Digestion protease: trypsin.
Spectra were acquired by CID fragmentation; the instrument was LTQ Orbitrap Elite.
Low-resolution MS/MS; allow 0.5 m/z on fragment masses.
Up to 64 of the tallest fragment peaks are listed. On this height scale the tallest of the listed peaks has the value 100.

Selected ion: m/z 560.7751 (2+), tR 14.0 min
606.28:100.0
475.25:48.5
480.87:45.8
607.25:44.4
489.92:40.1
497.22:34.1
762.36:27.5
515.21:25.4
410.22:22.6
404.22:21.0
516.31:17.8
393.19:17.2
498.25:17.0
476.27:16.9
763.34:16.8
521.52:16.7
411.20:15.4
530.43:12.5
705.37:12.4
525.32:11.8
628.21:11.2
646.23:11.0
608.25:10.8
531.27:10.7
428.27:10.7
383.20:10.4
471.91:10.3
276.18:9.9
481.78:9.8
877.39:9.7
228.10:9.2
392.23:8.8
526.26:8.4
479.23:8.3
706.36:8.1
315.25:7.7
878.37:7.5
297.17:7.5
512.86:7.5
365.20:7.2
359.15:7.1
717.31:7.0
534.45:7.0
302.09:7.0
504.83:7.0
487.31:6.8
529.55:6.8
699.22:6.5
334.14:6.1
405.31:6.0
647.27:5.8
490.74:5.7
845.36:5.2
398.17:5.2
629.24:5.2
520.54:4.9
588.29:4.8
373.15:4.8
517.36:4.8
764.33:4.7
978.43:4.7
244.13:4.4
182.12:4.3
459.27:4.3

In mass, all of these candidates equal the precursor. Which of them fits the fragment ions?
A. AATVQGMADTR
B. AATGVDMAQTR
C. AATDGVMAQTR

Option: C; peptide: AATDGVMAQTR. Matched b and y ion counts: 8 for A, 14 for B and 16 for C.

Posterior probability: 0.99
Fragment annotation: b3 244.13; y2 276.18; b4 359.15; b5-H2O 398.17; y3 404.22; y3 isotope 405.31; y4 475.25; y4 isotope 476.27; y9-H2O++ 480.87; a6 487.31; y9++ 489.92; b6-H2O 497.22; b6 515.21; y10++ 525.32; y5-H2O 588.29; y5 606.28; y5 isotope 607.25; b7-H2O 628.21; b7 646.23; b7 isotope 647.27; b8-H2O 699.22; y6 705.37; b8 717.31; y7 762.36; y7 isotope 763.34; b9 845.36; y8 877.39; y9 978.43